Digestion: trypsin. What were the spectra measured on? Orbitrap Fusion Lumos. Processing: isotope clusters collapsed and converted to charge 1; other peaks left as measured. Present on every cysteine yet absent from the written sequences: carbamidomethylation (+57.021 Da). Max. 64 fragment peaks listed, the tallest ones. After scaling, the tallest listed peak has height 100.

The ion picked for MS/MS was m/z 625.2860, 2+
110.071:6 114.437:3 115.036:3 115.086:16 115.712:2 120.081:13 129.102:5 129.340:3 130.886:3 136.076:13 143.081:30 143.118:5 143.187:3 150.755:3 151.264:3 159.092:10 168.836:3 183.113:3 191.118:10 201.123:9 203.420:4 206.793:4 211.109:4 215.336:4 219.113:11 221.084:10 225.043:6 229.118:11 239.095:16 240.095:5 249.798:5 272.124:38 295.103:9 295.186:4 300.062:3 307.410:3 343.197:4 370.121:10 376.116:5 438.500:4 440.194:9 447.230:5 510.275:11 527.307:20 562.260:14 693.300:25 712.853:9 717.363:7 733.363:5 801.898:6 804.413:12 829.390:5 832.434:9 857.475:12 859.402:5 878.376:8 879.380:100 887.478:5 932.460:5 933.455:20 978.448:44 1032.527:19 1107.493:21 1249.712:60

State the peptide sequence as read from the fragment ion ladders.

Precursor (2+) at m/z 625.2860: neutral mass 1248.557 Da.

The y series is read from the C-terminus and starts from water plus a proton (19.018):
y(n) 447.230: +428.212 = a gap, not read here
y(n) 562.260: +115.030 = D
y(n) 693.300: +131.040 = M
y(n) 879.380: +186.080 = W
y(n) 978.448: +99.068 = V
y(n) 1107.493: +129.045 = E
Gap from the last y ion to MH+: 142.07 = tentatively A + A

b ions read from the N-terminal end; the starting point is a proton (1.007):
b2 143.081: +142.074 = tentatively A + A
b3 272.124: +129.043 = E

Together the steps give [gap 142.074]EVWMD[gap 428.212], with each open stretch written as its mass.

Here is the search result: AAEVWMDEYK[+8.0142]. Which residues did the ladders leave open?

- AA: calculated 142.074, observed 142.074
- EYK[+8.0142]: calculated 428.215, observed 428.212
Its calculated mass is 1248.558 Da, and the precursor gives 1248.557.

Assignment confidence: 99%
Peaks accounted for:
  447.23 y3 +EYK[+8.0142]
  562.26 y4 +D
  693.30 y5 +M
  879.38 y6 +W
  440.19 y6++
  978.45 y7 +V
  1107.49 y8 +E
  143.08 b2 +AA
  272.12 b3 +E
  115.09 a2
  201.12 int(EV-CO)
  211.11 int(EV-H2O)
  229.12 int(EV)
  376.12 int(MDE)
  136.08 Y immonium
  159.09 W immonium